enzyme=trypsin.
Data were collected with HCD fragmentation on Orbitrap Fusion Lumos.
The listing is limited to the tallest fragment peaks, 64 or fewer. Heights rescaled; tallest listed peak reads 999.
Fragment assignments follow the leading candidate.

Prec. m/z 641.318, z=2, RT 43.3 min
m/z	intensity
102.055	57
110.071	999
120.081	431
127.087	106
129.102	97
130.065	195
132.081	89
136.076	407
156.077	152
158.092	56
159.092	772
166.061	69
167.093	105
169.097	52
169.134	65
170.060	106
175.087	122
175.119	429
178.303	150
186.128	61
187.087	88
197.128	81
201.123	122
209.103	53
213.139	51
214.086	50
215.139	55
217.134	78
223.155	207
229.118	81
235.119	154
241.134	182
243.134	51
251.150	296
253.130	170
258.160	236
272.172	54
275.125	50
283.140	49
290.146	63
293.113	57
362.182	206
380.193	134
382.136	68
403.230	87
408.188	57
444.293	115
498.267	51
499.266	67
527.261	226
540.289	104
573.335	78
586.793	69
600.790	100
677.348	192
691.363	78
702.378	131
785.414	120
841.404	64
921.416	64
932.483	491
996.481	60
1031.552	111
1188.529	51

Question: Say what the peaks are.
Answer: 175.119 -> y1 +R, 444.293 -> y4 +GVL, 573.335 -> y5 +E, 702.378 -> y6 +E, 996.481 -> y8 +FM(ox), 158.092 -> y1-NH3, 785.414 -> y7-CH4SO, 932.483 -> y8-CH4SO, 1031.552 -> y9-CH4SO, 258.160 -> a2, 102.055 -> imm. E, 120.081 -> imm. F, 159.092 -> imm. W

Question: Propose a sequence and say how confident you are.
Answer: {"WVFM(ox)EEGVLR": "99%"}

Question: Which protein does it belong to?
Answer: Dolichyl-diphosphooligosaccharide--protein glycosyltransferase 48 kDa subunit (O3P69_008365, A0AAW0SKQ4), residues 281 to 290.